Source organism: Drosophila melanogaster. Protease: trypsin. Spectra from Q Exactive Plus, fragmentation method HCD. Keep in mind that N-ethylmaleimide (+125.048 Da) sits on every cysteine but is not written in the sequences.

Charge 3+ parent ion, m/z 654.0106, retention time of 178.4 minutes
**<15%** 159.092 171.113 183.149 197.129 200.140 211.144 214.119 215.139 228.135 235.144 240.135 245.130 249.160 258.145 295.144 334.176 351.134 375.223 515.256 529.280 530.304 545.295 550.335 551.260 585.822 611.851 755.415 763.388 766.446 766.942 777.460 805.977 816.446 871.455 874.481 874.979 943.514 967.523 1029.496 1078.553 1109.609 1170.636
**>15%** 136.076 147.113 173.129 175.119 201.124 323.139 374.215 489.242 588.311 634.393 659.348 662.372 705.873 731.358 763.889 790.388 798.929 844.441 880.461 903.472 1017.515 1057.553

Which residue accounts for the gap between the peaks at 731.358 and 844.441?
The gap equals 113.083 and corresponds to leucine or isoleucine (L/I), which has a residue mass of 113.084.

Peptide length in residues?
Number of residues: 18.

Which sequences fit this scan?
KESTVGEIVNLMAVDAQR, probability 99%

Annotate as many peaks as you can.
| m/z | ion |
|---|---|
| 171.113 | AV internal |
| 173.129 | TV-CO internal |
| 175.119 | y(1) |
| 200.140 | NL-CO internal |
| 201.124 | TV internal |
| 214.119 | VN internal |
| 228.135 | NL internal |
| 240.135 | b(2)-H2O |
| 245.130 | LM internal |
| 258.145 | b(2) |
| 374.215 | y(3) |
| 489.242 | y(4) |
| 529.280 | b(10)(2+) |
| 545.295 | b(5) |
| 585.822 | b(11)(2+) |
| 588.311 | y(5) |
| 659.348 | y(6) |
| 731.358 | b(7) |
| 790.388 | y(7) |
| 816.446 | a(8) |
| 844.441 | b(8) |
| 903.472 | y(8) |
| 943.514 | b(9) |
| 1017.515 | y(9) |
| 1057.553 | b(10) |
| 1170.636 | b(11) |